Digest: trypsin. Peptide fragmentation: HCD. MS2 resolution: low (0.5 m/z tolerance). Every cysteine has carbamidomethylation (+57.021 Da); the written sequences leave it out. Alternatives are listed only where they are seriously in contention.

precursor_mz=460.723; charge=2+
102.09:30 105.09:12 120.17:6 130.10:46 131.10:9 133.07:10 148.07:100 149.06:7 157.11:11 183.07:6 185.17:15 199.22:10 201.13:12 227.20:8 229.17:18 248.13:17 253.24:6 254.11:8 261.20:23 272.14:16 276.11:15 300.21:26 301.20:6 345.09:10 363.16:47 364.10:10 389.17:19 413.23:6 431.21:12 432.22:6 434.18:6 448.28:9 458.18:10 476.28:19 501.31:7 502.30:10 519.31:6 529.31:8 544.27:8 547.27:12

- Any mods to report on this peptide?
  No modification to report.

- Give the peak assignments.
  148.07	y1
363.16	b3
130.10	y1-H2O
261.20	y2
476.28	b4
248.13	b2
547.27	b5
364.10	b3 13C
458.18	b4-H2O
345.09	b3-H2O
448.28	a4
529.31	b5-H2O
519.31	a5

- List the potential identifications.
  SCDLALLE, probability 99%

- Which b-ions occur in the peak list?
  b2, b3, b4 and b5.

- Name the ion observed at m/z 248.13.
  The ion b2 accounts for m/z 248.13: the first 2 residues (SC), charge 1+.